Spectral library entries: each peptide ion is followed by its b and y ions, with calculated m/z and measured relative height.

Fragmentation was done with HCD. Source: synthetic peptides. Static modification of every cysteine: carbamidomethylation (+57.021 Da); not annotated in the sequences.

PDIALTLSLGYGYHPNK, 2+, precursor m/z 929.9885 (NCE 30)
BEGIN PEAKS
147.113  114 [y1]
213.087  985 [b2]
326.171  999 [b3]
358.208  515 [y3]
397.208  766 [b4]
495.267  154 [y4]
510.292  200 [b5]
611.340  194 [b6]
878.416  144 [y7]
935.437  652 [y8]
1048.521  164 [y9]
1135.553  835 [y10]
1248.637  388 [y11]
1349.685  704 [y12]
1462.769  195 [y13]
END PEAKS

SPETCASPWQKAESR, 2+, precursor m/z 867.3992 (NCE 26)
BEGIN PEAKS
175.119  58 [y1]
185.092  71 [b2]
262.151  367 [y2]
314.135  86 [b3]
391.194  63 [y3]
415.182  108 [b4]
462.231  217 [y4]
575.213  89 [b5]
590.326  98 [y5]
646.250  244 [b6]
660.312  103 [y11^2]
710.836  620 [y12^2]
733.282  342 [b7]
775.357  412 [y13^2]
823.883  318 [y14^2]
1001.516  999 [y8]
1088.548  590 [y9]
1159.585  395 [y10]
1319.616  280 [y11]
1472.647  182 [b13]
END PEAKS

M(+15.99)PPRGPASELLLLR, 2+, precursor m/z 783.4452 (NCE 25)
BEGIN PEAKS
175.119  999 [y1]
498.249  268 [b4]
526.763  407 [b10^2]
583.305  472 [b11^2]
627.455  394 [y5]
639.847  516 [b12^2]
661.401  447 [y12^2]
696.389  259 [b13^2]
709.928  146 [y13^2]
939.435  437 [b9]
1068.641  329 [y10]
1165.603  282 [b11]
1278.688  250 [b12]
1391.771  657 [b13]
END PEAKS

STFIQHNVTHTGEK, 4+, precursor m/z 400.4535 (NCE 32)
BEGIN PEAKS
147.113  490 [y1]
189.087  478 [b2]
276.155  79 [y2]
286.145  154 [y5^2]
333.177  490 [y3]
336.669  94 [y6^2]
341.505  28 [y9^3]
384.191  29 [y10^3]
386.203  28 [y7^2]
421.886  205 [y11^3]
434.225  999 [y4]
443.225  21 [y8^2]
470.909  111 [y12^3]
511.754  886 [y9^2]
571.283  519 [y5]
575.784  93 [y10^2]
632.326  249 [y11^2]
672.331  678 [y6]
705.860  20 [y12^2]
771.400  235 [y7]
885.442  560 [y8]
1022.501  186 [y9]
END PEAKS

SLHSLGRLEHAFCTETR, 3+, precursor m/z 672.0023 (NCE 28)
BEGIN PEAKS
175.119  192 [y1]
201.123  97 [b2]
276.167  238 [y2]
338.182  243 [b3]
425.214  62 [b4]
497.277  51 [b9^2]
565.807  274 [b10^2]
601.325  78 [b11^2]
738.854  223 [y12^2]
795.396  212 [y13^2]
813.356  208 [y6]
838.912  999 [y14^2]
869.920  187 [b15^2]
884.393  314 [y7]
907.442  401 [y15^2]
END PEAKS

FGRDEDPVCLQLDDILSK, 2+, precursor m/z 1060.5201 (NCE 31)
BEGIN PEAKS
147.113  109 [y1]
234.145  308 [y2]
347.229  197 [y3]
361.198  31 [b3]
460.313  131 [y4]
476.225  43 [b4]
538.727  50 [b9^2]
575.340  103 [y5]
595.269  64 [b10^2]
605.268  55 [b5]
659.298  116 [b11^2]
690.367  75 [y6]
715.840  52 [b12^2]
720.295  999 [b6]
773.354  25 [b13^2]
803.451  70 [y7]
817.348  24 [b7]
830.867  138 [b14^2]
887.409  60 [b15^2]
916.416  231 [b8]
931.509  58 [y8]
943.951  18 [b16^2]
1044.594  25 [y9]
1076.447  120 [b9]
1189.531  154 [b10]
1204.624  54 [y10]
1317.589  84 [b11]
1400.745  247 [y12]
1430.673  23 [b12]
1545.700  85 [b13]
1660.727  184 [b14]
1773.811  53 [b15]
1886.895  49 [b16]
END PEAKS

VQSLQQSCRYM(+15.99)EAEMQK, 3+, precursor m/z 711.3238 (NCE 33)
BEGIN PEAKS
136.075  108 [immonium Y]
147.113  373 [y1]
228.134  707 [b2]
275.171  94 [y2]
315.166  198 [b3]
406.212  199 [y3]
724.802  234 [y11^2]
788.831  190 [y12^2]
852.861  230 [y13^2]
909.403  99 [y14^2]
952.919  999 [y15^2]
END PEAKS

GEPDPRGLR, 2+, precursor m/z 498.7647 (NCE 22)
BEGIN PEAKS
175.119  13 [y1]
187.071  6 [b2]
299.693  999 [y5^2]
345.224  4 [y3]
399.151  5 [b4]
405.733  277 [y7^2]
598.378  16 [y5]
652.305  2 [b6]
810.458  4 [y7]
822.410  11 [b8]
END PEAKS

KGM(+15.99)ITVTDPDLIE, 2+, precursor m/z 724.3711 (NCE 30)
BEGIN PEAKS
148.060  191 [y1]
261.145  589 [y2]
333.159  16 [b3]
374.229  19 [y3]
431.721  22 [b8^2]
446.243  68 [b4]
480.247  42 [b9^2]
537.760  110 [b10^2]
547.291  45 [b5]
586.308  85 [y5]
594.302  204 [b11^2]
646.359  152 [b6]
650.844  44 [b12^2]
747.407  98 [b7]
802.383  10 [y7]
862.434  549 [b8]
1074.514  999 [b10]
1187.598  850 [b11]
1300.682  29 [b12]
1319.640  15 [y12]
END PEAKS

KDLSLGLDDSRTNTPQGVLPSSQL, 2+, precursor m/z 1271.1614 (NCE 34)
BEGIN PEAKS
244.129  83 [b2]
260.160  60 [y2]
347.193  105 [y3]
357.213  106 [b3]
434.225  38 [y4]
444.245  51 [b4]
531.277  999 [y5]
557.329  79 [b5]
614.351  31 [b6]
644.361  309 [y6]
727.435  59 [b7]
758.884  21 [b14^2]
800.451  14 [y8]
842.462  59 [b8]
871.439  36 [b16^2]
899.950  131 [b17^2]
949.484  287 [b18^2]
957.489  85 [b9]
1006.026  247 [b19^2]
1025.563  97 [y10]
1054.553  51 [b20^2]
1098.069  21 [b21^2]
1141.585  26 [b22^2]
1200.622  10 [b11]
1205.614  43 [b23^2]
1415.713  15 [b13]
1516.760  24 [b14]
1584.834  15 [y15]
END PEAKS